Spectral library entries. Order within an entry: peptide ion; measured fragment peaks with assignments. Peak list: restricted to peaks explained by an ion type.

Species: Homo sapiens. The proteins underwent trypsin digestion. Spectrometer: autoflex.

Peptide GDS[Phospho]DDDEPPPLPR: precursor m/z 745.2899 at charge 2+
272.1719;0.079 "y2"
385.2532;0.028 "y3"
472.1292;0.034 "b5-H3PO4"
482.3043;0.055 "y4"
570.1116;0.033 "b5"
579.3607;0.358 "y5"
587.1510;0.072 "b6-H3PO4"
610.2780;0.034 "y11-H3PO4^2"
676.4105;1.000 "y6"
685.1304;0.056 "b6"
696.3035;0.231 "parent-H3PO4^2"
716.1965;0.355 "b7-H3PO4"
736.7849;0.028 "parent-NH3^2"
787.4453;0.031 "y7-H2O"
796.1573;0.032 "b7-H2O"
805.4536;0.116 "y7"
814.1760;0.140 "b7"
911.2195;0.035 "b8"
920.4678;0.075 "y8"
Confidence: 99%